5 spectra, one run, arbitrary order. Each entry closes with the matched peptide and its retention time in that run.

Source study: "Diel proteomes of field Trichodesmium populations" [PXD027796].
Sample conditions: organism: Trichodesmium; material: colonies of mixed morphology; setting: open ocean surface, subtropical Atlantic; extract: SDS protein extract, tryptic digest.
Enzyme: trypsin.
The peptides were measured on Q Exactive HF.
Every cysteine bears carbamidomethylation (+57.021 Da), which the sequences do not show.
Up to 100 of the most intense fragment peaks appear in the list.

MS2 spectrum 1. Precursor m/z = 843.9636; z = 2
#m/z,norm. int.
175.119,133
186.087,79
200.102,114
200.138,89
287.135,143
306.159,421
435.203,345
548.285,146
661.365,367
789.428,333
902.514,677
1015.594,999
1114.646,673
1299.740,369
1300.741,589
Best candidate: AAGSTGQVLLQLLEMR, 99%
Peak assignments:
175.119: y1
186.087: internal-GQ
200.102: b3
287.135: b4
306.159: y2
435.203: y3
548.285: y4
661.365: y5
789.428: y6
902.514: y7
1015.594: y8
1299.740: y11
Recorded at 201.0 min

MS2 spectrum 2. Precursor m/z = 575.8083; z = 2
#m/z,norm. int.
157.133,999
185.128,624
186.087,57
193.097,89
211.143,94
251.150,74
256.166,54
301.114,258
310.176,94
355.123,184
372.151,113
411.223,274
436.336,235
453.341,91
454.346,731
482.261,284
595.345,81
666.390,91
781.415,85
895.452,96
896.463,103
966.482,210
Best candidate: ALANDAIATYK, 99%
Peak assignments:
157.133: a2
185.128: b2
186.087: internal-AN
256.166: b3
301.114: internal-AND
310.176: y2
372.151: internal-ANDA
411.223: y3
482.261: y4
595.345: y5
781.415: y7
895.452: y8
966.482: y9
Recorded at 87.0 min

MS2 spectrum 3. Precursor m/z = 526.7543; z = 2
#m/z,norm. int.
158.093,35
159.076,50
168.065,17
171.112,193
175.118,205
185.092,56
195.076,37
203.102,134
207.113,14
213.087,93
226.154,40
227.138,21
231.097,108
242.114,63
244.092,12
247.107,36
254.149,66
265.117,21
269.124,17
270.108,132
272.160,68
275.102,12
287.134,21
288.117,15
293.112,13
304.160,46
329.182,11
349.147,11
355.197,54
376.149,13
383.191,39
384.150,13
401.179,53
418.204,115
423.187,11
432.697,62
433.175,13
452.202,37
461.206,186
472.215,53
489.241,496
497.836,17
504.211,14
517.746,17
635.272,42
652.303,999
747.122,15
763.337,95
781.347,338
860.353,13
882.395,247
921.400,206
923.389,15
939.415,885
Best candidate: IGTEYANER, 99%
Peak assignments:
158.093: y1-NH3
159.076: internal-GT
171.112: b2
175.118: y1
203.102: internal-TE-CO
213.087: internal-TE-H2O
231.097: internal-TE
244.092: internal-NE
254.149: b3-H2O
265.117: internal-EY-CO
270.108: internal-GTE-H2O
272.160: b3
275.102: internal-EY-H2O
287.134: y2-NH3
288.117: internal-GTE
293.112: internal-EY
304.160: y2
349.147: internal-YAN
383.191: b4-H2O
401.179: y3-NH3
418.204: y3
432.697: y7-H2O 2+
461.206: y8-H2O 2+
472.215: y4-NH3
489.241: y4
517.746: parent-H2O 2+
635.272: y5-NH3
652.303: y5
763.337: y6-H2O
781.347: y6
882.395: y7
921.400: y8-H2O
939.415: y8
Recorded at 46.2 min

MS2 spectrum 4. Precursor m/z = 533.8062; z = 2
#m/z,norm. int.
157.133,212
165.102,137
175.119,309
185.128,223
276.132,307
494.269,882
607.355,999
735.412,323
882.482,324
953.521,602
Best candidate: IAFQLGYVR, 99%
Peak assignments:
157.133: a2
175.119: y1
185.128: b2
276.132: internal-FQ
494.269: y4
607.355: y5
735.412: y6
882.482: y7
953.521: y8
Recorded at 139.6 min

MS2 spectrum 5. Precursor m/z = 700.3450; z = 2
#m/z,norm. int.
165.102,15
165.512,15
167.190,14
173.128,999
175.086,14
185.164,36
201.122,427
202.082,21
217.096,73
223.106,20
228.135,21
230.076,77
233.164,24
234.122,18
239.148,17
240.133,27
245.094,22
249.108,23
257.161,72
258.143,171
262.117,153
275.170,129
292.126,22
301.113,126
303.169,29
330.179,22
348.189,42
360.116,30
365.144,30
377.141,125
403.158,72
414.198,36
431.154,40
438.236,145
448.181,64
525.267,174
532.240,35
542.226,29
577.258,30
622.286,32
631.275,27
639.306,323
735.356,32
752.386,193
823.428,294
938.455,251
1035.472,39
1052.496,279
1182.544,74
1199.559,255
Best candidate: SLFNDAINSYQK, 99%
Peak assignments:
173.128: a2
201.122: b2
202.082: internal-NS
228.135: internal-IN
230.076: internal-ND
234.122: internal-FN-CO
257.161: y2-H2O
258.143: y2-NH3
262.117: internal-FN
275.170: y2
292.126: internal-YQ
301.113: internal-NDA
330.179: b3-H2O
348.189: b3
365.144: internal-NSY
377.141: internal-FND
414.198: internal-NDAI
438.236: y3
448.181: internal-FNDA
525.267: y4
577.258: b5
622.286: y5-NH3
631.275: b6-NH3
639.306: y5
735.356: y6-NH3
752.386: y6
823.428: y7
938.455: y8
1035.472: y9-NH3
1052.496: y9
1182.544: y10-NH3
1199.559: y10
Recorded at 131.8 min